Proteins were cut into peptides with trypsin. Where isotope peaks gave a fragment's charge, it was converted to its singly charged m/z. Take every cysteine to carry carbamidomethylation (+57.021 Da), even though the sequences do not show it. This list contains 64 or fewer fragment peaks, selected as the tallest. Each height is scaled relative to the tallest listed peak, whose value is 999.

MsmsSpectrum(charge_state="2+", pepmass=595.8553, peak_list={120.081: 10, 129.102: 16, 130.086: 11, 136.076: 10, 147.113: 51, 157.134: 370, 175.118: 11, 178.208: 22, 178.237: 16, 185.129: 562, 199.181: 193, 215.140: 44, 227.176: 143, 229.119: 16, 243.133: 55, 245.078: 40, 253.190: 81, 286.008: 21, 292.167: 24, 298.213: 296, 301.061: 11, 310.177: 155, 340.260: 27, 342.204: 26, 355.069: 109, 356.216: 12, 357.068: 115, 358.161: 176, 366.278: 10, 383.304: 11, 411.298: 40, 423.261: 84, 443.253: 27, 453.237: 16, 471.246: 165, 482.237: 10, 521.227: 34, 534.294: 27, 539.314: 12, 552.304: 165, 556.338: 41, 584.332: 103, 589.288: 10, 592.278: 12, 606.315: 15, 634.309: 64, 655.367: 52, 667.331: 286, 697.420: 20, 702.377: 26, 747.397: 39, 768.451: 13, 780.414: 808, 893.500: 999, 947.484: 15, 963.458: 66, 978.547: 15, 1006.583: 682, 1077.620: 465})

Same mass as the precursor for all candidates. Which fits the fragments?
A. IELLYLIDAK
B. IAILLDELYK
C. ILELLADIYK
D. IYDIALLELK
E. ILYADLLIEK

Answer B: IAILLDELYK. b and y ions matched in the spectrum: 5 for A, 14 for B, 8 for C, 3 for D and 4 for E.

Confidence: 0.99
Peaks accounted for:
  893.50 y7
  780.41 y6
  1006.58 y8
  185.13 b2
  1077.62 y9
  157.13 a2
  298.21 b3
  667.33 y5
  199.18 internal IL-CO
  358.16 internal LDE
  471.25 internal LLDE
  552.30 y4
  310.18 y2
  227.18 internal IL
  423.26 y3
  243.13 internal EL
  147.11 y1
  215.14 internal EL-CO
  245.08 internal DE
  411.30 b4
  521.23 internal DELY
  534.29 y4-H2O
  340.26 internal ILL
  342.20 internal LLD
  292.17 y2-H2O
  229.12 internal LD
  129.10 y1-H2O
  768.45 b7
  539.31 y9++
  130.09 y1-NH3
  383.30 a4
  136.08 imm. Y